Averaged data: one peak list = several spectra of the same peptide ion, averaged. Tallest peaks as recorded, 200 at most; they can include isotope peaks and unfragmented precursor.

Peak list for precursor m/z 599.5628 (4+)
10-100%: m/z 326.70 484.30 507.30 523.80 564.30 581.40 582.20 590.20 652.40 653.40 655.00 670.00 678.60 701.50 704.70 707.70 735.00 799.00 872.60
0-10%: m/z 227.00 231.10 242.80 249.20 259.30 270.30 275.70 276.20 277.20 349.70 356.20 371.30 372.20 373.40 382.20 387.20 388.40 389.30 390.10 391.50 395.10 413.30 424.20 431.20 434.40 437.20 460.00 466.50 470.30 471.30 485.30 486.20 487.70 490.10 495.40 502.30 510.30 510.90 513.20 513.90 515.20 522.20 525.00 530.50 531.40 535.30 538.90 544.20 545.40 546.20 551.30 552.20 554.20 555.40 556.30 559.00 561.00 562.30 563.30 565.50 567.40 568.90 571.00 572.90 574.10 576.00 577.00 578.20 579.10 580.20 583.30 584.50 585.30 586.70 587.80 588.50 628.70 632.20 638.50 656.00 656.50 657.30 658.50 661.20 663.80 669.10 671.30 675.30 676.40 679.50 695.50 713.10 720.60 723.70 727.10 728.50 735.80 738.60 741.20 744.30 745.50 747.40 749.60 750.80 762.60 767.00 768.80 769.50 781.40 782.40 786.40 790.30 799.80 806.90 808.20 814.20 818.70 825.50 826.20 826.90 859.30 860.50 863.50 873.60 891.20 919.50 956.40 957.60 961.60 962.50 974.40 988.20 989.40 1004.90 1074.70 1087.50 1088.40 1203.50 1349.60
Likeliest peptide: FKLPEEDEVFDKHEPAPLVR
Est. probability: 99%
Chemical formula: C110H167N27O33 | Calculated mass: 2394.2220 Da | Share of listed intensity explained: 47% | Taxon: Schizosaccharomyces pombe | Stretches of unproven order: F1-K2, E5-E8, L18-R20
Ions assigned:
- b2, 276.20
- y6++, 326.70
- y3, 387.20
- b3, 389.30
- y8++, 460.00
- y4, 484.30
- y4 M+1, 485.30
- b4, 486.20
- y9++, 523.80
- y5, 555.40
- y10++, 581.40
- b14+++, 582.20
- y6, 652.40
- y6 M+1, 653.40
- y11++, 655.00
- y17+++, 670.00
- y12++, 704.70
- y18+++, 707.70
- y7, 781.40
- y7 M+1, 782.40
- b13-H2O++, 799.00
- b14++, 872.60
- b9, 1087.50
- b9 M+1, 1088.40
- b11, 1349.60

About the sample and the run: Sample origin: Schizosaccharomyces pombe. Fragmentation was done with CID. Fragment masses are of low resolution, good to about 0.5 m/z.